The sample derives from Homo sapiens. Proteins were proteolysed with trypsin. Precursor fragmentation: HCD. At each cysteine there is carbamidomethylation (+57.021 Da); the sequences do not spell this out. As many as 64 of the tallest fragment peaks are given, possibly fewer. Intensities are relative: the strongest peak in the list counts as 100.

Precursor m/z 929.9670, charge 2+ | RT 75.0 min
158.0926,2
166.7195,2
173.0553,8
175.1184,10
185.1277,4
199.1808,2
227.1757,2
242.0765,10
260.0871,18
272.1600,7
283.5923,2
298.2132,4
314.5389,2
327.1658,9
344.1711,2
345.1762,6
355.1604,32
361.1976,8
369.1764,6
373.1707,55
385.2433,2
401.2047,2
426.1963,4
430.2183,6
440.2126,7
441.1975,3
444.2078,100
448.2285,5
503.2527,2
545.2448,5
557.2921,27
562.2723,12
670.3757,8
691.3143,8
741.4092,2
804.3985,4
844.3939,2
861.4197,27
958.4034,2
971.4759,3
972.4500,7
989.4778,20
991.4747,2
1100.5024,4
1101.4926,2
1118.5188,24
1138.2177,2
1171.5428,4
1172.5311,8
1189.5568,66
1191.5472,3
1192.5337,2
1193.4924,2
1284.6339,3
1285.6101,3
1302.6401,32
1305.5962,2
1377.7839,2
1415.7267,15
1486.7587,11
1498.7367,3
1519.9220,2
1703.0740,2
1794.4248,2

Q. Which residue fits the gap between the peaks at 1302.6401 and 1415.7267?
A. The gap comes to 113.0866. The residue that fits is leucine or isoleucine (L/I), residue mass 113.0841.

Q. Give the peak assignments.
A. 175.1184: y1, 361.1976: y2, 448.2285: y3, 562.2723: y4, 691.3143: y5, 804.3985: y6, 861.4197: y7, 989.4778: y8, 1118.5188: y9, 1189.5568: y10, 1302.6401: y11, 1415.7267: y12, 1486.7587: y13, 173.0553: b1, 260.0871: b2, 373.1707: b3, 444.2078: b4, 557.2921: b5, 670.3757: b6, 741.4092: b7, 1498.7367: b14, 158.0926: y1-NH3, 344.1711: y2-NH3, 430.2183: y3-H2O, 545.2448: y4-NH3, 844.3939: y7-NH3, 971.4759: y8-H2O, 972.4500: y8-NH3, 1100.5024: y9-H2O, 1101.4926: y9-NH3, 1171.5428: y10-H2O, 1172.5311: y10-NH3, 1284.6339: y11-H2O, 1285.6101: y11-NH3, 242.0765: b2-H2O, 355.1604: b3-H2O, 426.1963: b4-H2O, 345.1762: a3, 185.1277: int. LA, 199.1808: int. LI-CO, 227.1757: int. LI, 272.1600: int. SLA, 298.2132: int. LAL, 385.2433: int. SLAL

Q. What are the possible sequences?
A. [Carbamyl]-ESLALIAEQGLENSWR
Certainty: very high

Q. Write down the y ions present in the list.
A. y1, y2, y3, y4, y5, y6, y7, y8, y9, y10, y11, y12 and y13.

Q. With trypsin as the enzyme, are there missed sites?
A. Zero missed sites.

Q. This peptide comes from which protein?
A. Alanine--glyoxylate aminotransferase (AGXT, P21549), residues 274 to 289.